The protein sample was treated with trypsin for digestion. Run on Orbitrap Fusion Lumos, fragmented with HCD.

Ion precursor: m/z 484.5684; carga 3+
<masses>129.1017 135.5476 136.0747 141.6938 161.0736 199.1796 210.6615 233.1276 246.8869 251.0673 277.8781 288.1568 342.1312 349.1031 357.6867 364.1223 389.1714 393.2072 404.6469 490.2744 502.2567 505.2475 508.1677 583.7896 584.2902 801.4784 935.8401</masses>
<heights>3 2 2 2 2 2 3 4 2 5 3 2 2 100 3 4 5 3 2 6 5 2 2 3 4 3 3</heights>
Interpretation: GMPYAFASHFAPR
Confidence: fairly high, 90%
Formula: C68H94N18O16S
Theoretical neutral mass: 1450.6816 Da
Share of listed intensity explained: 16%
Backbone bonds with an ion: 5 of 12
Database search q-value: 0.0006
Precursor neutral mass: 1450.683 Da
Residues the ladder does not order: G1-P3, A5-F6, S8-H9, F10-R13
Peak annotations: {"136.0747": "imm Y", "161.0736": "a2", "357.6867": "y6²⁺", "393.2072": "y7²⁺", "490.2744": "y4", "502.2567": "y9²⁺", "583.7896": "y10²⁺", "584.2902": "y10²⁺ 13C"}